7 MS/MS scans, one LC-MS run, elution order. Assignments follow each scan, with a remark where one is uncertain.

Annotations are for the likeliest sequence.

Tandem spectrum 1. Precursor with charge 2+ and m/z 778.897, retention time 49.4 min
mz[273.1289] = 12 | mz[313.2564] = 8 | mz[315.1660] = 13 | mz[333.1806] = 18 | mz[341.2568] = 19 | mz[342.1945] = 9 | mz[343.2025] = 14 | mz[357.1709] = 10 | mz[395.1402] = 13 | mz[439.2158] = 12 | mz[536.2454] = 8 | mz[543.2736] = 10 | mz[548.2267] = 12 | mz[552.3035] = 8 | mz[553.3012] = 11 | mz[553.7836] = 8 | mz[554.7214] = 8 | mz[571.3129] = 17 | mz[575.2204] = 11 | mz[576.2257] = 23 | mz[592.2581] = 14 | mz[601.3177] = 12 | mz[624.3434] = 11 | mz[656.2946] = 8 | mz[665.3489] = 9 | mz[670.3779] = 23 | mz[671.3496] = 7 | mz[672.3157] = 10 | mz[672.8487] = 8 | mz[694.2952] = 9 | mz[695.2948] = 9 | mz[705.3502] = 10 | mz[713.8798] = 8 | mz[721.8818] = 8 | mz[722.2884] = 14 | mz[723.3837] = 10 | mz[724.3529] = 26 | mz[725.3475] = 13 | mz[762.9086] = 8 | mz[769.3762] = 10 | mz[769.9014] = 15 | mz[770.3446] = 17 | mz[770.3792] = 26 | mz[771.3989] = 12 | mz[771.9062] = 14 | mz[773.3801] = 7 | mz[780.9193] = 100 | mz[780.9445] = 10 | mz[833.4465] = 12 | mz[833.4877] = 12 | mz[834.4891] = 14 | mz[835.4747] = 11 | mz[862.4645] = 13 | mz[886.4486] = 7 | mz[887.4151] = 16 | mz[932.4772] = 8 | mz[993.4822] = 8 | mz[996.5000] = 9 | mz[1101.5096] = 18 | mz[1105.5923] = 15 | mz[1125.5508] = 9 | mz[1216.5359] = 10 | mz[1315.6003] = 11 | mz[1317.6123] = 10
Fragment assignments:
333.18,y3 +EGK
724.35,y6 +YEV
887.42,y7 +Y
1101.51,y9 +DV
1216.54,y10 +D
1315.60,y11 +V
341.26,b3 +KLV
571.31,b5 +DD
670.38,b6 +V
833.45,b7 +Y
996.50,b8 +Y
1125.55,b9 +E
315.17,y3-H2O
543.27,y5-H2O
553.30,b5-H2O
313.26,a3
769.90,parent-H2O(2+)
770.38,parent-NH3(2+)
Top hit: KLVDDVYYEVEGK (99%)
PTMs: none

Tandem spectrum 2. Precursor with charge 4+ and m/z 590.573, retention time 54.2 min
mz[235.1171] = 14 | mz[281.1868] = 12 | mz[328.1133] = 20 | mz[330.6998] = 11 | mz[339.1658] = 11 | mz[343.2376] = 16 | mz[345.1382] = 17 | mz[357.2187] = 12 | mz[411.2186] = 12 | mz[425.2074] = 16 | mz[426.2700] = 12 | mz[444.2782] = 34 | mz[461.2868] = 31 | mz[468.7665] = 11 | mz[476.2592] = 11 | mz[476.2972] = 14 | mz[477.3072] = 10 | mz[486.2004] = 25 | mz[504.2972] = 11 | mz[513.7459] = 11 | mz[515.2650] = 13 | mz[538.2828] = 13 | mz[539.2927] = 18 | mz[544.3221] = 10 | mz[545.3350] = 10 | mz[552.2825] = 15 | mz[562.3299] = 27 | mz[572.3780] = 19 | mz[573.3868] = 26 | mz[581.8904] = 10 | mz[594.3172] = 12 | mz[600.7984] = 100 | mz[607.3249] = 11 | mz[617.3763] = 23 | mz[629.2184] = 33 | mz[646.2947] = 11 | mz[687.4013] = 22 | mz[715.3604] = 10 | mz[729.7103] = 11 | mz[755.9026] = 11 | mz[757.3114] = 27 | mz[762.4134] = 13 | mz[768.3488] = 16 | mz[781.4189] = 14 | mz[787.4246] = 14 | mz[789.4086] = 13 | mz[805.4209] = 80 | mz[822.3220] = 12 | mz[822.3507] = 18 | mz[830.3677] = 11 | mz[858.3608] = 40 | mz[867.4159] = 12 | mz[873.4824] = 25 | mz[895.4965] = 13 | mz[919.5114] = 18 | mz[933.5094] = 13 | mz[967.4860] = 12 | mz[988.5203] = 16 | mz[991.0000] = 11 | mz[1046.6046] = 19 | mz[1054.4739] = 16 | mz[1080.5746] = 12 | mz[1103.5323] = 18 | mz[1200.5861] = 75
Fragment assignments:
343.24,y3 +PVK
444.28,y4 +T
572.38,y5 +K
687.40,y6 +D
873.48,y7 +W
988.52,y8 +D
1103.53,y9 +D
552.28,y9(2+)
1200.59,y10 +P
600.80,y10(2+)
476.30,b4
1046.60,b9
426.27,y4-H2O
328.11,int PDD
345.14,int SQE
461.29,int PHLL
629.22,int PDDWD
757.31,int PDDWDK
Top hit: LKPHLLSQEIPDDWDKTPVK (75%)

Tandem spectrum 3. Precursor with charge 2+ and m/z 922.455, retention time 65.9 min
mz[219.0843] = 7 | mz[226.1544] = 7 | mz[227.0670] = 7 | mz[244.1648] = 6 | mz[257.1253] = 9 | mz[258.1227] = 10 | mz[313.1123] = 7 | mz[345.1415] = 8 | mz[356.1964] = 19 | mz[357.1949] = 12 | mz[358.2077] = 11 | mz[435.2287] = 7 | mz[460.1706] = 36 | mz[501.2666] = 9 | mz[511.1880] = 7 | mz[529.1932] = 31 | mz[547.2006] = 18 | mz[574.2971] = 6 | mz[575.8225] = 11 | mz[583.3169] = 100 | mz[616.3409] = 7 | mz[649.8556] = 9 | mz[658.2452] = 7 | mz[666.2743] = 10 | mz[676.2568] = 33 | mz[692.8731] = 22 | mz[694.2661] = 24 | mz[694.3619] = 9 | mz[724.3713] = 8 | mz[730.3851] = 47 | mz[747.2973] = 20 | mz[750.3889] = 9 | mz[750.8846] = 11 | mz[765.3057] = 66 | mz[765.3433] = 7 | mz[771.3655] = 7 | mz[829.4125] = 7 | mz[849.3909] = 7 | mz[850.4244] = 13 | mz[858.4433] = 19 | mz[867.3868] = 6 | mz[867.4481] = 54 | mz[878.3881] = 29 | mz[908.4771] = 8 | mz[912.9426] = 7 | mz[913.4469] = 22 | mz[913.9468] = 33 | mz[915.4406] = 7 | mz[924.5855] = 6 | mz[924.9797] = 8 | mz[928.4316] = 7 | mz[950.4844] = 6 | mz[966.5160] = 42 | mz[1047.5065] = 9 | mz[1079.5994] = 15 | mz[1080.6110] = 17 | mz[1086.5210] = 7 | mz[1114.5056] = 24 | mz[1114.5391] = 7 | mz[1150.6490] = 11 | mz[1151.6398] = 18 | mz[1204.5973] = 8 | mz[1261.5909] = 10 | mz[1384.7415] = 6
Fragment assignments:
244.16,y2 +PK
358.21,y3 +N
583.32,y5 +PQ
730.39,y6 +F
867.45,y7 +H
966.52,y8 +V
1079.60,y9 +I
1150.65,y10 +A
575.82,y10(2+)
1384.74,y12 +SF
692.87,y12(2+)
750.39,y13(2+) +D
345.14,b3 +[+27.9949]-TNT
460.17,b4 +D
547.20,b5 +S
694.27,b6 +F
765.31,b7 +A
878.39,b8 +I
1114.51,b10 +VH
1261.59,b11 +F
849.39,b15(2+)
226.15,y2-H2O
850.42,y7-NH3
227.07,b2-NH3
529.19,b5-H2O
676.26,b6-H2O
747.30,b7-H2O
666.27,a6
1086.52,a10
913.45,parent-H2O(2+)
913.95,parent-NH3(2+)
750.88,y13(2+) M+1
1080.61,y9 M+1
Top hit: [+27.9949]-TNTDSFAIVHFPQNPK (75%); else T[+27.9949]NTDSFAIVHFPQNPK (15%)
Localization is not certain.

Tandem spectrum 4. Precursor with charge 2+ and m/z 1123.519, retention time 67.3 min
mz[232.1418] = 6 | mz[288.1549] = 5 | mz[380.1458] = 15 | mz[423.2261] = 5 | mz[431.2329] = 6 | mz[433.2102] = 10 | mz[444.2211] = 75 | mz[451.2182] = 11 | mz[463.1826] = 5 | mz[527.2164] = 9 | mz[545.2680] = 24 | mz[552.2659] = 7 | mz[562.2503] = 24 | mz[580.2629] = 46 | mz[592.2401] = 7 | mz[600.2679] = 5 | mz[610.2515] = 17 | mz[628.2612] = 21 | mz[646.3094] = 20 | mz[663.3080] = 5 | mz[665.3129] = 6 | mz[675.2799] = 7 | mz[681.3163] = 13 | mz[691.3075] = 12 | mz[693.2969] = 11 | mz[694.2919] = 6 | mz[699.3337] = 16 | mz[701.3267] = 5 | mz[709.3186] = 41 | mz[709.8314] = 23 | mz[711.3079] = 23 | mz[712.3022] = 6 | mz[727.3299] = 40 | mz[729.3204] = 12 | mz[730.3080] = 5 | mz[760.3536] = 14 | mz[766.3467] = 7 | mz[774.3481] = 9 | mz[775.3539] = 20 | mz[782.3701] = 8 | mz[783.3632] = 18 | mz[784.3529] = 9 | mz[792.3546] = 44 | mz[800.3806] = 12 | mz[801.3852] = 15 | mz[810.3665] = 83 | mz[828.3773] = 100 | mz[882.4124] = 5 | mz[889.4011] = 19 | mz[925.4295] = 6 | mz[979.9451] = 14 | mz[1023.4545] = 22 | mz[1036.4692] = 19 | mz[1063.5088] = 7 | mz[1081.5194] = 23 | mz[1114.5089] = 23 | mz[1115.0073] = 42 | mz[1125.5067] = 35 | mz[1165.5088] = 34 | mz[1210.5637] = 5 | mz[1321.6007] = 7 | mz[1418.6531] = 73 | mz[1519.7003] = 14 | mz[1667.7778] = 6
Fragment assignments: no assignments
Top hit: no reliable match

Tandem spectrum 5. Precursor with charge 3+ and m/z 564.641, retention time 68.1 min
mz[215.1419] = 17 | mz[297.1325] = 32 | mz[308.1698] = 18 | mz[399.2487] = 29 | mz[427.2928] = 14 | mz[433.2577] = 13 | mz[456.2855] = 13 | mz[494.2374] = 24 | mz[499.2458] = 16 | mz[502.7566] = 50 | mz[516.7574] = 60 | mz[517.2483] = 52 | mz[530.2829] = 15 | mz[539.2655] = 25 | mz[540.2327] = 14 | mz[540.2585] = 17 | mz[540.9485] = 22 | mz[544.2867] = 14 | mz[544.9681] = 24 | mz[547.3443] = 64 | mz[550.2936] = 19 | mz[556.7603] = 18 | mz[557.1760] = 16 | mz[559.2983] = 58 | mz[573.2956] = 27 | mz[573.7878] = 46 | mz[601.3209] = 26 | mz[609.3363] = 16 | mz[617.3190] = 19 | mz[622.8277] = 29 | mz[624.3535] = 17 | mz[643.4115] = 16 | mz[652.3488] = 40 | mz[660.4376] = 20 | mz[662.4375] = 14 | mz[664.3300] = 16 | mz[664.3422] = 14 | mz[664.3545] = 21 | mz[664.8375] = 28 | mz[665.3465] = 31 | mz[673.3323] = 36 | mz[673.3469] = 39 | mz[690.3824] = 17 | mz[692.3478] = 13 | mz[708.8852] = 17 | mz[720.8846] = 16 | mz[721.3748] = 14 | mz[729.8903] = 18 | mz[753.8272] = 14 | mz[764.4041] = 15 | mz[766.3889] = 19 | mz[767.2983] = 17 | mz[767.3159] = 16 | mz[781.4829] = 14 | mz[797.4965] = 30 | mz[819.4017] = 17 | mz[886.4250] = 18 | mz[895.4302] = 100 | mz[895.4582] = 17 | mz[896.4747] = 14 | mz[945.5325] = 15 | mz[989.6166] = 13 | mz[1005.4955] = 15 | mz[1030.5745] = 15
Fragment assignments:
547.34,y5
660.44,y6 +I
797.50,y7 +H
399.25,y7(2+)
895.43,b7
516.76,b8(2+) +H
573.30,b9(2+) +I
622.83,b10(2+) +V
673.35,b11(2+) +T
729.89,b12(2+) +L
643.41,y6-NH3
297.13,b2-H2O
539.27,b4-H2O
652.35,b5-H2O
766.39,b6-H2O
664.34,b11-H2O(2+)
664.84,b11-NH3(2+)
720.88,b12-H2O(2+)
721.37,b12-NH3(2+)
764.40,b13-H2O(2+)
215.14,int TL
427.29,int IVTL
Top hit: QWELLNE[-18.0106]HIVTLSK (70%); else QWE[-18.0106]LLNEHIVTLSK (15%)
Localization is not certain.

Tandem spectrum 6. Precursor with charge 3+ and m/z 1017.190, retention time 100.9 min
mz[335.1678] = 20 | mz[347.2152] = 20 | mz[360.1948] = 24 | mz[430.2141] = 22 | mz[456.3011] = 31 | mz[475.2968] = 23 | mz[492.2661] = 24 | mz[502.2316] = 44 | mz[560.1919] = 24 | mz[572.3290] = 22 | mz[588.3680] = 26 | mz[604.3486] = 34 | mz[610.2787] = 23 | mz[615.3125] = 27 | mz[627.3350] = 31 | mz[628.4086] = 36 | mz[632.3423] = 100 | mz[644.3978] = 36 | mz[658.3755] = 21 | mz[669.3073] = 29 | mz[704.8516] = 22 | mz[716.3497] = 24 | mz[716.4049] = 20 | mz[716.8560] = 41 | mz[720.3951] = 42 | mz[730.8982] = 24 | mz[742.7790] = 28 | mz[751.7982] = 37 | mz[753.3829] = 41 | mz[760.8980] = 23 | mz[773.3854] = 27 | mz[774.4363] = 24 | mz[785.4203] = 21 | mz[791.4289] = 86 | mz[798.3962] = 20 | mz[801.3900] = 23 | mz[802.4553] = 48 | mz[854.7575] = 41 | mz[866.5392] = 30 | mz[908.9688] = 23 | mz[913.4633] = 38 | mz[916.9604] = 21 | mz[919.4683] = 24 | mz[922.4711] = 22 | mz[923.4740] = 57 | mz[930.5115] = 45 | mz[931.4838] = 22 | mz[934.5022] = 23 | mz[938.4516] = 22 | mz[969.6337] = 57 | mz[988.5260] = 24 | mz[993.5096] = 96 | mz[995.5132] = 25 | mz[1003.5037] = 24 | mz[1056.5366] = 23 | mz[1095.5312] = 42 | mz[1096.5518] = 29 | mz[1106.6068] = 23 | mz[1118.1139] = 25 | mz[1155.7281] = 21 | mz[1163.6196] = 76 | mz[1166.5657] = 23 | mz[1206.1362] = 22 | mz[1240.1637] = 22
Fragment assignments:
720.40,y6
791.43,y7 +A
922.47,y8 +M
993.51,y9 +A
1106.61,y10 +L
1163.62,y11 +G
753.38,y15(2+)
632.34,b6
802.46,b8 +GL
930.51,b9 +Q
502.23,b5-NH3
615.31,b6-NH3
785.42,b8-NH3
913.46,b9-NH3
604.35,a6
430.21,int GC[+57.0215]LV
Top hit: AGLNYIGLQGNIGC[+57.0215]LVN[+0.9840]GAGLAMATMDIIK (50%); else AGLNYIGLQGN[+0.9840]IGC[+57.0215]LVNGAGLAMATMDIIK (15%); else AGLNYIGLQ[+0.9840]GNIGC[+57.0215]LVNGAGLAMATMDIIK (15%); else AGLNYIGLQGNIGC[+57.0215]LVNGAGLAMATMDIIK isolated at M+1 (10%)

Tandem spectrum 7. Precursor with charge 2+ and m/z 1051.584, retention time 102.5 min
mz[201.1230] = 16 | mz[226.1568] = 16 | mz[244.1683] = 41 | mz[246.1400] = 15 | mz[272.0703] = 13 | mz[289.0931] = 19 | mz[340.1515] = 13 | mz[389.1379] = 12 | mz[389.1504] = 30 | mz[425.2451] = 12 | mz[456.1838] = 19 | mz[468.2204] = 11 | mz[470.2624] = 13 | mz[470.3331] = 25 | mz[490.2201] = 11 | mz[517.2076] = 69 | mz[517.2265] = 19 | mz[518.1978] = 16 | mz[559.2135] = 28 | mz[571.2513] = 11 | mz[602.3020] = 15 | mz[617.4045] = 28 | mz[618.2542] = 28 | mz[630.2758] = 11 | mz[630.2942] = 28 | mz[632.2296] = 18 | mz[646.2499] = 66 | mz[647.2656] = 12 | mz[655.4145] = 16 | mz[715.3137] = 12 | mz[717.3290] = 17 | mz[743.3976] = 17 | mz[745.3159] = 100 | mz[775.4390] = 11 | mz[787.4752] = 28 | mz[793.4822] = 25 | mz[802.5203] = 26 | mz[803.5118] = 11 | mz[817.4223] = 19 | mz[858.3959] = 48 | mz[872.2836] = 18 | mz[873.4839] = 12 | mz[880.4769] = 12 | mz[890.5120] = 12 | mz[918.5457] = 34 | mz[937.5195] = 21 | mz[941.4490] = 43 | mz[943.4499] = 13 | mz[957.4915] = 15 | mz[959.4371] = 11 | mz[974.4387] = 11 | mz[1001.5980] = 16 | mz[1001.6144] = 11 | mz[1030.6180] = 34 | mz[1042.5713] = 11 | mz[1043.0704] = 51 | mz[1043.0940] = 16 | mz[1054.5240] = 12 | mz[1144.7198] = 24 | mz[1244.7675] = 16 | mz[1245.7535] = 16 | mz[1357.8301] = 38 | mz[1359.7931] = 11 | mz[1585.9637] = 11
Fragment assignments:
244.17,y2 +PK
470.33,y4 +LI
617.40,y5 +F
802.52,y6 +K[+57.0215]
1030.62,y8 +LD
1244.77,y10 +TL
1357.83,y11 +L
1585.96,y13 +EV
793.48,y13(2+)
937.52,y15(2+) +C[+57.0215]Q
389.15,b3 +DIC[+57.0215]
517.21,b4 +Q
646.25,b5 +E
745.32,b6 +V
858.40,b7 +L
959.44,b8 +T
743.40,b12(2+)
226.16,y2-H2O
941.45,b8-H2O
1054.52,b9-H2O
201.12,a2
618.25,a5
1042.57,parent-H2O(2+)
1043.07,parent-NH3(2+)
470.26,int QEVL
Top hit: DIC[+57.0215]QEVLTLLDK[+57.0215]FLIPK (75%)

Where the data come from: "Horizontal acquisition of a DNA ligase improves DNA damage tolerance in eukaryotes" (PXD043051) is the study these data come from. This one is from Adineta vaga. Recorded for this sample: material: whole animal soluble protein extract. Proteins were subjected to digestion with trypsin. Instrument for these spectra: timsTOF Pro.